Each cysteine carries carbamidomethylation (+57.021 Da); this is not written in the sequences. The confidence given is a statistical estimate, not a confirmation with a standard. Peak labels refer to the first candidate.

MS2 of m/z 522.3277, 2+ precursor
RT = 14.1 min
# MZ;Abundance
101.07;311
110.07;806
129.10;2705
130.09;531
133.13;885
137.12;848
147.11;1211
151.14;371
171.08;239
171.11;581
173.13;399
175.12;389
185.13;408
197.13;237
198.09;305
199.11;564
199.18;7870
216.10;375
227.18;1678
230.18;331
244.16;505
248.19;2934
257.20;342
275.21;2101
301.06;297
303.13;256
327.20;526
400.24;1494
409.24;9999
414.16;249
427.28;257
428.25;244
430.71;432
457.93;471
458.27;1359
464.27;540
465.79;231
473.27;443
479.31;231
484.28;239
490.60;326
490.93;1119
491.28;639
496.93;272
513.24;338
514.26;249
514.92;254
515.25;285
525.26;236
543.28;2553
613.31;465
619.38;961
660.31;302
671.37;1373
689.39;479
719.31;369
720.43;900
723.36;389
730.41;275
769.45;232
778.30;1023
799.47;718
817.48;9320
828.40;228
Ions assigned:
- 147.11: y_1 +K
- 275.21: y_2 +K
- 491.28: y_4 +TD
- 619.38: y_5 +K
- 720.43: y_6 +T
- 817.48: y_7 +P
- 409.24: y_7^2
- 465.79: y_8^2 +I
- 227.18: b_2 +LI
- 769.45: b_7
- 129.10: y_1-H2O
- 130.09: y_1-NH3
- 257.20: y_2-H2O
- 473.27: y_4-H2O
- 799.47: y_7-H2O
- 400.24: y_7-H2O^2
- 199.18: a_2
- 171.11: internal-PT-CO
- 199.11: internal-PT
- 327.20: internal-PTK
- 543.28: internal-PTKTD
- 671.37: internal-PTKTDK
Sequence: LIPTKTDKK
Confidence in the match: 99%
Modifications: none
Mass error: +2.1 ppm
Cleavages seen: 7 of 8
Protein match: Kinectin (KTN1, Q86UP2)
Position in protein: 47-55
Taxon: Homo sapiens
Residues the ladder does not order: T6-D7

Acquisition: The sample is from Homo sapiens. The sample: extract: whole proteome; method: triplex SILAC (light/medium/heavy), basic reversed-phase fractionation, Q Exactive; silac mix: light DMSO, medium lenalidomide 1 uM, heavy lenalidomide 10 uM; fraction: 02. Protease for the digest: trypsin. How were the ions fragmented? By HCD.